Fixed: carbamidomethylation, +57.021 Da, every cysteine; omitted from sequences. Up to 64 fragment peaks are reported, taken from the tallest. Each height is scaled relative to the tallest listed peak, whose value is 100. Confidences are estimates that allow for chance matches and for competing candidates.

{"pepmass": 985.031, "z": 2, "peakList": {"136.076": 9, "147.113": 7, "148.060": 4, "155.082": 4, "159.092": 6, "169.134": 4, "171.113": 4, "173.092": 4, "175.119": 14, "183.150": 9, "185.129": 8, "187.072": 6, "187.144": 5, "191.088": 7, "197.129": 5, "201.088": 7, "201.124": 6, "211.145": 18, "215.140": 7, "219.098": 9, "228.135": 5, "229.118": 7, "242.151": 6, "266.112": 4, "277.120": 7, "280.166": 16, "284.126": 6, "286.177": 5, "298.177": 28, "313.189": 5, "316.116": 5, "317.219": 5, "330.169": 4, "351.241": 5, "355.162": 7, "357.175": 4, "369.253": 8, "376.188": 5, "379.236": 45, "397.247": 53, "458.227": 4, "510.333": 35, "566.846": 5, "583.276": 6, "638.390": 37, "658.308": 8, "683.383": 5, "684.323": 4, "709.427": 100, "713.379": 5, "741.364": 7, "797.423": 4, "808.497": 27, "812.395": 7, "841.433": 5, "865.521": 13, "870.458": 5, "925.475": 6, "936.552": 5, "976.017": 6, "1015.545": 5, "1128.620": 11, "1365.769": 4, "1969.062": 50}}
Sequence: [+26.0157]-IASVLQAVGATLDAEATLAE, probability 90%
Mods: an acetaldehyde adduct on the N-terminus
Monoisotopic mass: 1968.0415 Da
Bond coverage: 11 of 19
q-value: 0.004
Observed mass: 1968.047 Da
Identified fragments: 148.060 -> y(1), 155.082 -> internal AT-H2O, 171.113 -> internal AV, 173.092 -> internal AT, 183.150 -> a(2), 185.129 -> internal LA, 187.072 -> internal DA, 187.144 -> internal TL-CO, 197.129 -> internal TL-H2O, 201.088 -> y(2)-H2O, 201.124 -> internal LD-CO, 211.145 -> b(2), 215.140 -> internal TL, 219.098 -> y(2), 228.135 -> internal AVG, 229.118 -> internal LD, 242.151 -> internal LQ, 280.166 -> b(3)-H2O, 286.177 -> internal ATL, 298.177 -> b(3), 313.189 -> internal LQA, 316.116 -> internal DAE, 330.169 -> internal TLD, 369.253 -> a(4), 379.236 -> b(4)-H2O, 397.247 -> b(4), 510.333 -> b(5), 638.390 -> b(6), 709.427 -> b(7), 808.497 -> b(8), 865.521 -> b(9), 936.552 -> b(10), 976.017 -> parent-H2O^2+, 1969.062 -> parent

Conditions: Sample from Streptomyces rimosus subsp. rimosus. Sample conditions: material: cells. The peptides come from proteins digested with trypsin. Source instrument: Q Exactive HF. Note that fragments of known charge are reported as if singly charged.